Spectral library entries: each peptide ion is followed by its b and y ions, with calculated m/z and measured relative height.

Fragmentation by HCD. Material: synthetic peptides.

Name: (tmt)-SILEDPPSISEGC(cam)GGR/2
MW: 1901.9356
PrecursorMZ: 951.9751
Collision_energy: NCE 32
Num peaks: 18
175.119 20 y1
317.202 100 b1
430.286 120 b2
506.214 80 y5
543.370 90 b3
558.759 20 y11++
672.413 100 b4
722.289 30 y7
787.440 879 b5
835.373 10 y8
884.493 10 b6
922.405 20 y9
1019.457 40 y10
1068.578 10 b8
1116.510 999 y11
1231.537 20 y12
1360.580 20 y13
1473.664 20 y14

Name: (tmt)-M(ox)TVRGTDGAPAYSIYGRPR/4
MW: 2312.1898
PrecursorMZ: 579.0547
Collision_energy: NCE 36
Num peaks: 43
175.119 320 y1
214.640 20 y3++
243.151 40 y4++
272.172 300 y2
324.682 290 y5++
367.215 60 b4++
381.224 150 y6++
393.880 110 y10+++
424.741 250 y7++
428.273 20 y3
446.250 20 b6++
478.253 80 b2
485.294 320 y4
503.763 270 b7++
506.272 210 y8++
532.274 130 b8++
541.791 90 y9++
567.792 649 b9++
577.322 80 b3
590.317 699 y10++
612.655 819 y17+++
616.319 80 b10++
625.836 70 y11++
646.338 240 y18+++
648.358 659 y5
651.837 579 b11++
654.346 999 y12++
681.349 40 b17+++
711.860 210 y13++
713.700 20 b18+++
733.369 150 b12++
761.442 190 y6
762.384 100 y14++
776.885 220 b13++
790.444 50 b5
790.894 300 y15++
833.427 60 b14++
848.474 290 y7
969.003 30 y18++
1011.537 90 y8
1082.574 60 y9
1134.578 30 b9
1179.627 30 y10

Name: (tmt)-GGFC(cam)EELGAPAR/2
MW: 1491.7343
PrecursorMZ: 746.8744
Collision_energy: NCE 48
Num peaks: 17
175.119 999 y1
246.156 78 y2
287.192 366 b1
343.209 411 y3
344.213 477 b2
414.246 122 y4
471.267 166 y5
491.282 533 b3
584.352 355 y6
651.312 389 b4
713.394 100 y7
780.355 577 b5
842.437 44 y8
909.397 611 b6
1022.481 111 b7
1079.503 122 b8
1150.540 33 b9

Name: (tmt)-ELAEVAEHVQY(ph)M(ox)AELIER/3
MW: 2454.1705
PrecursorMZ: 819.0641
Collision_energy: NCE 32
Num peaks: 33
175.119 250 y1
304.162 110 y2
359.213 70 b1
417.246 110 y3
472.297 50 b2
530.330 160 y4
543.334 60 b3
554.795 999 b8++
604.330 350 b9++
624.770 20 y9++
659.372 70 y5
668.359 310 b10++
672.377 270 b4
674.304 30 y10++
730.409 90 y6
742.834 200 y11++
771.445 310 b5
789.874 180 b11++
842.482 250 b6
842.874 20 y13++
863.391 50 b12++
877.445 40 y7
892.408 20 y14++
898.910 50 b13++
963.431 100 b14++
971.525 619 b7
1019.973 40 b15++
1108.584 80 b8
1120.474 80 y8
1141.037 20 b17++
1207.652 20 b9
1248.533 110 y9
1347.601 80 y10